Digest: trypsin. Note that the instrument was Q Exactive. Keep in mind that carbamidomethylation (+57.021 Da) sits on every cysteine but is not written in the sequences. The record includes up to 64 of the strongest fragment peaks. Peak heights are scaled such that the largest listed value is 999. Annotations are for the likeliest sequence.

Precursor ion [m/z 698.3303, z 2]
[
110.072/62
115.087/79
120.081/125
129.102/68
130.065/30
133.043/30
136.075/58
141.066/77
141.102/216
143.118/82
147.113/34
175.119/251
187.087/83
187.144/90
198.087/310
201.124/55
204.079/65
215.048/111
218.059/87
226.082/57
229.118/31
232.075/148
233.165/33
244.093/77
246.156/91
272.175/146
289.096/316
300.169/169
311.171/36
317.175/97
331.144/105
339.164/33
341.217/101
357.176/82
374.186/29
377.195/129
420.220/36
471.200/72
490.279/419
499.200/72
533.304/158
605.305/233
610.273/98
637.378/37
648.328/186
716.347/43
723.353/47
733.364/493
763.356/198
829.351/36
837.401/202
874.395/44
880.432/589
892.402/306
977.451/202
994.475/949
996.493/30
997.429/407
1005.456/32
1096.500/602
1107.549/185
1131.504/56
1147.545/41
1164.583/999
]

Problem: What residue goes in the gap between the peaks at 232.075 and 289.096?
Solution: Observed 57.021, residue mass 57.021, matched to glycine (G).

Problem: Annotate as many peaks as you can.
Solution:
175.119,y1 +R
246.156,y2 +A
377.195,y3 +M
490.279,y4 +L
605.305,y5 +D
733.364,y6 +Q
880.432,y7 +F
994.475,y8 +N
1107.549,y9 +L
1164.583,y10 +G
232.075,b2 +AC
289.096,b3 +G
977.451,y8-NH3
1147.545,y10-NH3
499.200,b5-NH3
204.079,a2
201.124,int. DL-CO
218.059,int. CG
229.118,int. DL
244.093,int. QD
331.144,int. CGL
357.176,int. QDL
120.081,immonium F
133.043,immonium C(cam)

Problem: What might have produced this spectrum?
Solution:
1) ACGLNFQDLMAR | 0.99

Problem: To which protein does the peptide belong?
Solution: Synaptic vesicle membrane protein VAT-1 homolog-like isoform X1 (409207, A0A7M7H0J4), residues 100 to 111.

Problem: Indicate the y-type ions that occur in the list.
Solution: y1, y2, y3, y4, y5, y6, y7, y8, y9 and y10.